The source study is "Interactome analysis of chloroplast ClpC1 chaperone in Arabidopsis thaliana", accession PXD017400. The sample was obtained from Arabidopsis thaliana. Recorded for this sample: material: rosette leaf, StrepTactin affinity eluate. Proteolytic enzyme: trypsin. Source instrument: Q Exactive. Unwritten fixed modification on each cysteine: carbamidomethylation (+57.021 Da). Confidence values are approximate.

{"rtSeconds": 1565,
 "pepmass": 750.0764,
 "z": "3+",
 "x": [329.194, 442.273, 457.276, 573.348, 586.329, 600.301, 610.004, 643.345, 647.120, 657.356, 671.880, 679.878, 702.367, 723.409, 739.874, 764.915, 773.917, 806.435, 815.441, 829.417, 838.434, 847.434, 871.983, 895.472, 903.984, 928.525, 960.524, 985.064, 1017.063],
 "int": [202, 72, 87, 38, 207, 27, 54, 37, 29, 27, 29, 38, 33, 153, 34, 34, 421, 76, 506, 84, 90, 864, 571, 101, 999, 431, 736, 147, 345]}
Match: NTLLIM[Oxidation]TSNVGSSVIEKGGRR (prob. 0.90)
Calculated monoisotopic mass: 2247.2005 Da
Error: +3.0 ppm
Matched intensity: 86%
Cleavages seen: 8 of 20
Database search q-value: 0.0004
Measured neutral mass: 2247.207 Da
Order not fixed by the main ion series: N1-T2, N9-E16, K17-R21
Fragment annotation:
- b4, 442.27
- y5, 573.35
- y13^2, 679.88
- y14^2, 723.41
- y15-18^2, 764.92
- y15^2, 773.92
- y16-64^2, 815.44
- y16-18^2, 838.43
- y16^2, 847.43
- y17-64^2, 871.98
- y17-17^2, 895.47
- y17^2, 903.98
- y18-64^2, 928.53
- y18^2, 960.52
- y19-64^2, 985.06
- y19^2, 1017.06